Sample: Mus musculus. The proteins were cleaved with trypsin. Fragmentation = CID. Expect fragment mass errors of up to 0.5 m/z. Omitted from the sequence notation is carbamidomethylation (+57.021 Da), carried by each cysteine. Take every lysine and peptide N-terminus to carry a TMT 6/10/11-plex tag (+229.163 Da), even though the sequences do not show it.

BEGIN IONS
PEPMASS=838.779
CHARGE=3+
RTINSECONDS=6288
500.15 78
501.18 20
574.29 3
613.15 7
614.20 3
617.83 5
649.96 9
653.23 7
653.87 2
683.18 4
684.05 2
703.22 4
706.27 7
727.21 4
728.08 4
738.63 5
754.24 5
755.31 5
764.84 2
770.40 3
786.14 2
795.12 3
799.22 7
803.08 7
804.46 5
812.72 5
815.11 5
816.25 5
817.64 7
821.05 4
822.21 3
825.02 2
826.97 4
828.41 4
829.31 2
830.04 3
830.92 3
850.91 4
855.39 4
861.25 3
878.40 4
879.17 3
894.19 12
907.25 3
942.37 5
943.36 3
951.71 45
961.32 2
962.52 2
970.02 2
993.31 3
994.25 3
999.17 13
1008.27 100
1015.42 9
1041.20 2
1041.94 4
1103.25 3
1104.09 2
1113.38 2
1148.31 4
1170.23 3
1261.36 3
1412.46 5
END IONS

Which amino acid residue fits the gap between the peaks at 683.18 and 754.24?
Gap of 71.06 observed, consistent with residue mass 71.04 for alanine (A).

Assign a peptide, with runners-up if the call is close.
  VQLLATWQELCQSDLPLDR, 0.99

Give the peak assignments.
500.15 y4
501.18 y4 13C
613.15 y5
614.20 y5 13C
649.96 b9(2+)
683.18 b4
754.24 b5
815.11 y7
855.39 b6
894.19 b13(2+)
951.71 b14(2+)
999.17 b15-H2O(2+)
1008.27 b15(2+)
1103.25 y9
1104.09 y9 13C